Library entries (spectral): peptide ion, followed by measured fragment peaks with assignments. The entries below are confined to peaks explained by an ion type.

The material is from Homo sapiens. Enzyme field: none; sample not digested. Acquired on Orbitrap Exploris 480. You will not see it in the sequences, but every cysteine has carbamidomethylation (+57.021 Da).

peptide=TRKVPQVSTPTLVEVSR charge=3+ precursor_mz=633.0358
102.06	5	imm(E)
171.11	5	int TP-CO
199.11	5	int TP
226.12	15	int PQ
325.19	5	int VPQ
347.21	7	b6-NH3++
355.72	14	b6++
361.22	4	y3+
396.74	7	b7-NH3++
405.25	26	b7++
448.77	8	b8++
450.76	48	y8++
499.29	26	b9++
501.29	7	y9++
589.33	23	y5+
627.03	10	precursor-H2O+++
702.42	17	y6+
710.44	7	b6+
803.47	18	y7+
809.51	8	b7+
896.53	7	b8+
900.52	100	y8+
969.59	5	a9+
979.57	6	b9-H2O+
997.58	19	b9+
1001.57	17	y9+
1088.60	28	y10+
1187.67	7	y11+
How sure: 99%

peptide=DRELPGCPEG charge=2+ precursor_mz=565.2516
102.06	5	imm(E)
133.04	8	imm(C(cam))
155.08	3	int PG
187.07	5	y2-H2O+
199.11	13	int PE-CO
205.08	4	y2+
227.10	29	int PE
284.12	7	y3-H2O+
302.14	67	y3+
315.11	7	int PGC
401.18	5	b3+
414.69	7	b7++
462.17	3	y4+
486.27	7	a4+
514.26	32	b4+
541.21	3	int PGCPE
611.32	3	b5+
616.24	14	y6+
668.34	15	b6+
800.37	29	a7+
811.35	3	b7-NH3+
828.37	100	b7+
How sure: 99%

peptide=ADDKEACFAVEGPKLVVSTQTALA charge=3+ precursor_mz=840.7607
101.07	36	imm(Q)
102.06	16	imm(E)
120.08	20	imm(F)
133.04	10	imm(C(cam))
155.08	9	int GP
173.09	13	int TA
185.13	16	y2-H2O+
203.14	63	y2+
212.10	64	int TQ-H2O
230.11	20	int TQ
504.71	16	b9++
554.24	12	b10++
559.23	9	b5+
618.77	10	b11++
630.28	13	b6+
790.30	11	b7+
816.39	21	b15++
865.93	76	b16++
915.46	100	b17++
937.37	16	b8+
949.97	29	b18-H2O++
958.98	65	b18++
1000.50	41	b19-H2O++
1008.41	29	b9+
1009.50	62	b19++
1073.53	34	b20++
1107.48	31	b10+
1115.05	26	b21-H2O++
1124.07	12	b21++
1150.57	15	b22-H2O++
1159.58	40	b22++
1236.52	25	b11+
1293.54	9	b12+
How sure: 99%

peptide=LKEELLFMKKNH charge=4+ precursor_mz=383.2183
102.06	18	imm(E)
104.05	14	imm(M)
110.07	39	imm(H)
120.08	84	imm(F)
156.08	28	y1+
329.18	17	y5++
394.20	22	y6-NH3++
398.22	13	y3+
402.71	100	y6++
450.74	13	y7-NH3++
459.26	74	y7++
472.93	49	y11+++
500.27	28	b4+
526.31	30	y4+
613.36	16	b5+
657.35	30	y5+
How sure: 99%